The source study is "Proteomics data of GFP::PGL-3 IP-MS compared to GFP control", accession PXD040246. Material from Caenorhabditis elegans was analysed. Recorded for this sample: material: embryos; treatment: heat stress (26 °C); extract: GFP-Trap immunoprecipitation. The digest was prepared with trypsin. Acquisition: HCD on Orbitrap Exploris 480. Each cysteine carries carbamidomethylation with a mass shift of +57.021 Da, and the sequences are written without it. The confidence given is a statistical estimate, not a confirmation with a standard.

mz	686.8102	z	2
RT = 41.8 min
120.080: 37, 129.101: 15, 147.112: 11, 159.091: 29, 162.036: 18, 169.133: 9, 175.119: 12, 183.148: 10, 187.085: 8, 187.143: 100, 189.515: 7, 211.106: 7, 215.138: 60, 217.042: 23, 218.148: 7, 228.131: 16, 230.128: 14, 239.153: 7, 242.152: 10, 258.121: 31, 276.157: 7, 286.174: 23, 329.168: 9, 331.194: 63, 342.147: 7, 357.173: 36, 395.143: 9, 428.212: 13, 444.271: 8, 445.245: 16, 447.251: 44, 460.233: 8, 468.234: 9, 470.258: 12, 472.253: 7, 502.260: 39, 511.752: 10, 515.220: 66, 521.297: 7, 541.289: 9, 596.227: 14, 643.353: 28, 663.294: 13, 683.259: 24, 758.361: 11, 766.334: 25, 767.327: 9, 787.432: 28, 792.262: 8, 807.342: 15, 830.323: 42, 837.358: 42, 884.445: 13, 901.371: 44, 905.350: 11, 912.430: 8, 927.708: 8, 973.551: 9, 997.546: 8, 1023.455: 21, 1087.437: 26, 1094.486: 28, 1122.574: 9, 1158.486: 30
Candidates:
  TIAWAFSNM[Oxidation]CR (99%)
Molecular formula: C59H89N17O17S2
Theoretical neutral mass: 1371.6064 Da
Mass error: -0.4 ppm
Share of listed intensity explained: 36%
Bonds covered: 7 of 10
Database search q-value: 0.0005
Protein: Importin subunit alpha-2 (ima-2, P91276)
Residues: 238-248
Precursor neutral mass: 1371.606 Da
Annotated peaks:
120.080: 37 (immonium F), 129.101: 15 (n/a), 147.112: 11 (n/a), 159.091: 29 (immonium W), 162.036: 18 (n/a), 169.133: 9 (n/a), 175.119: 12 (y1), 183.148: 10 (n/a), 187.085: 8 (n/a), 187.143: 100 (a2), 189.515: 7 (n/a), 211.106: 7 (n/a), 215.138: 60 (b2), 217.042: 23 (n/a), 218.148: 7 (n/a), 228.131: 16 (n/a), 230.128: 14 (n/a), 239.153: 7 (n/a), 242.152: 10 (n/a), 258.121: 31 (n/a), 276.157: 7 (n/a), 286.174: 23 (b3), 329.168: 9 (n/a), 331.194: 63 (n/a), 342.147: 7 (n/a), 357.173: 36 (n/a), 395.143: 9 (n/a), 428.212: 13 (n/a), 444.271: 8 (n/a), 445.245: 16 (n/a), 447.251: 44 (n/a), 460.233: 8 (n/a), 468.234: 9 (n/a), 470.258: 12 (n/a), 472.253: 7 (b4), 502.260: 39 (n/a), 511.752: 10 (n/a), 515.220: 66 (n/a), 521.297: 7 (n/a), 541.289: 9 (n/a), 596.227: 14 (y4), 643.353: 28 (n/a), 663.294: 13 (n/a), 683.259: 24 (y5), 758.361: 11 (n/a), 766.334: 25 (n/a), 767.327: 9 (n/a), 787.432: 28 (n/a), 792.262: 8 (n/a), 807.342: 15 (n/a), 830.323: 42 (y6), 837.358: 42 (n/a), 884.445: 13 (n/a), 901.371: 44 (y7), 905.350: 11 (n/a), 912.430: 8 (n/a), 927.708: 8 (n/a), 973.551: 9 (n/a), 997.546: 8 (n/a), 1023.455: 21 (n/a), 1087.437: 26 (y8), 1094.486: 28 (y9-CH4SO), 1122.574: 9 (n/a), 1158.486: 30 (y9)